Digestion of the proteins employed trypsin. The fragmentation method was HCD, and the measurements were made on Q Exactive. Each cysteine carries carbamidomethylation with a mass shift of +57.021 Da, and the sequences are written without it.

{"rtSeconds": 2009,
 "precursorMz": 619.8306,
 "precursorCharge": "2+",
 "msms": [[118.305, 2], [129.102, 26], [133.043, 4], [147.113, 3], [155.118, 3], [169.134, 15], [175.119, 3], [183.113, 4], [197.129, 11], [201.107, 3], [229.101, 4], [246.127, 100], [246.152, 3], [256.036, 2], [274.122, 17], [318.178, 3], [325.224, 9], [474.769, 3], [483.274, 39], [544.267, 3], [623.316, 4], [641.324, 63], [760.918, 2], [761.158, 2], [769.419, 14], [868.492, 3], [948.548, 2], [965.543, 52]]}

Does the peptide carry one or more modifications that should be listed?
None.

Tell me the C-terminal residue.
K, lysine.

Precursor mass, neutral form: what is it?
By the relation M = (m/z − 1.00728) × 2, M is 1237.647 Da.

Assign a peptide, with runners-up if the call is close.
CLPVKPPENGK (firm, 99%)

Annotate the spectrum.
246.127 = a2, 641.324 = y6, 965.543 = y9, 483.274 = y9++, 129.102 = y1-H2O, 274.122 = b2, 169.134 = internal PV-CO, 769.419 = y7, 197.129 = internal PV, 325.224 = internal PVK, 133.043 = a1, 623.316 = y6-H2O, 147.113 = y1, 318.178 = y3, 868.492 = y8, 544.267 = y5

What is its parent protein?
Complement factor H (CFH, H9H3P6), residues 146 to 156 (other genes whose proteins hold it: 2).

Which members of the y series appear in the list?
y1, y3, y5, y6, y7, y8 and y9.

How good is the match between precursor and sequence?
The m/z calculates to 619.8317, so the error is -1.8 ppm.